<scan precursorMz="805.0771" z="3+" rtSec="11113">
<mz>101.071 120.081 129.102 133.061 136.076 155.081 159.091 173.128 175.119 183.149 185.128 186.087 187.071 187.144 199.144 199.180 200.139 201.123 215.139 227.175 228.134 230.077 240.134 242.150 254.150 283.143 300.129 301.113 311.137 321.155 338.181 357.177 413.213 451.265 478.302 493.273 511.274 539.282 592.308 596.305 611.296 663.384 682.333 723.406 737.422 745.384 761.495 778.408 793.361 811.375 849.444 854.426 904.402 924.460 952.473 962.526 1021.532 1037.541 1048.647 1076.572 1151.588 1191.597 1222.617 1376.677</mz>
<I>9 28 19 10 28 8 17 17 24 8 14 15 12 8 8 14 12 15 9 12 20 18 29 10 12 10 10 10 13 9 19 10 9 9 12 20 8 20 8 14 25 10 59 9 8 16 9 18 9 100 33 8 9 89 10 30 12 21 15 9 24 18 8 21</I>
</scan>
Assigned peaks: 175.119 (y1+ +R) | 338.181 (y2+ +Y) | 451.265 (y3+ +I) | 611.296 (y4+ +C(+57.02)) | 682.333 (y5+ +A) | 811.375 (y6+ +E) | 924.460 (y7+ +L) | 1037.541 (y8+ +L) | 1151.588 (y9+ +N) | 1222.617 (y10+ +A) | 240.134 (b2+ +(-17.03)-QK) | 493.273 (b5+ +PGV) | 663.384 (b7+ +GL) | 778.408 (b8+ +D) | 849.444 (b9+ +A) | 962.526 (b10+ +I) | 1076.572 (b11+ +N) | 1191.597 (b12+ +D) | 596.305 (b12++) | 1376.677 (b14+ +AN) | 745.384 (b15++ +L) | 321.155 (y2-NH3+) | 793.361 (y6-H2O+) | 155.081 (internal PG) | 185.128 (internal AI) | 186.087 (internal AN) | 187.071 (internal DA) | 199.180 (internal LL-CO) | 200.139 (internal IN-CO) | 227.175 (internal LL) | 228.134 (internal IN) | 230.077 (internal ND) | 254.150 (internal PGV) | 301.113 (internal NDA) | 357.177 (internal GLDA) | 539.282 (internal PGVGLD) | 101.071 (imm(Q)) | 136.076 (imm(Y))
Candidates, best first:
1) (-17.03)-QKPGVGLDAINDANLLEAC(+57.02)IYR: confident
Chemical formula: C105H169N29O34S
Calculated mass: 2412.2107 Da
Share of listed intensity explained: 74%
Bond coverage: 17 of 21
From protein: Farnesyl pyrophosphate synthase (FDPS, P14324)
Location: 186-207
Precursor neutral mass: 2412.209 Da
Residues whose order the peaks leave open: Q1-K2, P3-V5, G6-L7

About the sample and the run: Species of origin: Homo sapiens. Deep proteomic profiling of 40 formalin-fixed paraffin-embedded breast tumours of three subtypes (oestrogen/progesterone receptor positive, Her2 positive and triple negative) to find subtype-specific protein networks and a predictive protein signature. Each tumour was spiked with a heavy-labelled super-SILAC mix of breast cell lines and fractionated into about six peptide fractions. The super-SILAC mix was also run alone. Sample details: material: breast tumour tissue (FFPE) spiked with super-SILAC mix. Frag. method: HCD.